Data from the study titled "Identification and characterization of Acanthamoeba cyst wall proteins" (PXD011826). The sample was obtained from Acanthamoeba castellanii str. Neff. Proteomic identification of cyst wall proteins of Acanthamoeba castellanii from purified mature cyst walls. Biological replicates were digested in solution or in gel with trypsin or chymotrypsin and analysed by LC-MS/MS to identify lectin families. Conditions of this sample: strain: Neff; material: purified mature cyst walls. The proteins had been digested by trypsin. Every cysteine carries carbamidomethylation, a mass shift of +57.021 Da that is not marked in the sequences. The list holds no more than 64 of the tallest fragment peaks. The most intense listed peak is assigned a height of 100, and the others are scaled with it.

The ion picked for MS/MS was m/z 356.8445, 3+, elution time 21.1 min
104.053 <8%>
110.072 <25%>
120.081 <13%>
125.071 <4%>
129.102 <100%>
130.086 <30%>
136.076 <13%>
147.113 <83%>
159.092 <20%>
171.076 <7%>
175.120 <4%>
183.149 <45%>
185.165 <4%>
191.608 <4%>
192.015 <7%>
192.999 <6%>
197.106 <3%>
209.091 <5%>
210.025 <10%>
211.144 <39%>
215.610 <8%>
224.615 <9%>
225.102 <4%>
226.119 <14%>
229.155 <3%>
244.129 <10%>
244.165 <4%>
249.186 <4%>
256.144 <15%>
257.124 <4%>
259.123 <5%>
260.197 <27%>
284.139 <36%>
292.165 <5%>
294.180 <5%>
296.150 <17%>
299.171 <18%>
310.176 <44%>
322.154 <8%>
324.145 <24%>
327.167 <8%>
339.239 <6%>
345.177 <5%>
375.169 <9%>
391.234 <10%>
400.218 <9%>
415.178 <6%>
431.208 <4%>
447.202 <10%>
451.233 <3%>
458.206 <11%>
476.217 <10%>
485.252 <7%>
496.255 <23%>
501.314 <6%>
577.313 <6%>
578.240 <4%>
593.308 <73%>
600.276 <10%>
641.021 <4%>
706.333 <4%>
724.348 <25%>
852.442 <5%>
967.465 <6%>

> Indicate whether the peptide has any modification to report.
No, none.

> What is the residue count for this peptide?
It has 8 residues.

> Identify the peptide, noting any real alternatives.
{"TDKMPWYK": "near certain"}

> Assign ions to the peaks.
immonium M at 104.053; y1-H2O at 129.102; y1-NH3 at 130.086; immonium Y at 136.076; y1 at 147.113; immonium W at 159.092; y2-H2O at 292.165; y2 at 310.176; b3-H2O at 327.167; b3 at 345.177; internal-DKM at 375.169; internal-MPW at 415.178; internal-PWY at 447.202; b4-H2O at 458.206; b4 at 476.217; y3 at 496.255; internal-MPWY at 578.240; y4 at 593.308; y5 at 724.348; y6 at 852.442; y7 at 967.465

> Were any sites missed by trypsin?
1, located after K3.

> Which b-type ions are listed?
b3 and b4.

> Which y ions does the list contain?
y1, y2, y3, y4, y5, y6 and y7.

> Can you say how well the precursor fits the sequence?
From the calculated m/z, 356.8443, an error of +0.6 ppm follows.